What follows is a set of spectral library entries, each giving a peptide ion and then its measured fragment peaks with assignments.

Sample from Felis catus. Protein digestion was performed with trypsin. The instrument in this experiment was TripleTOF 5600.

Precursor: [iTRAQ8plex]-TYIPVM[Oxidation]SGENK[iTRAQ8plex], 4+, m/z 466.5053
136.076	47	imm. Y
139.087	9	?
141.094	10	?
143.109	13	?
145.110	12	?
149.117	12	?
153.109	23	?
160.088	11	?
162.094	12	?
166.088	15	?
169.133	47	?
197.130	29	?
201.184	29	?
203.186	19	?
205.192	13	?
219.194	20	?
221.197	12	?
305.211	23	whole tag
344.165	32	?
362.220	14	?
362.234	32	?
388.242	99	?
388.259	21	?
406.258	65	b1
451.311	35	y1
497.299	11	?
523.327	12	?
525.294	11	?
541.326	43	a2
551.315	45	b2-H2O
565.363	25	y2
569.295	17	?
569.317	100	b2
569.338	39	?
654.407	14	a3
682.395	30	b3
682.421	15	?
751.428	12	y4
838.456	15	y5
921.508	17	?
Reliability: firm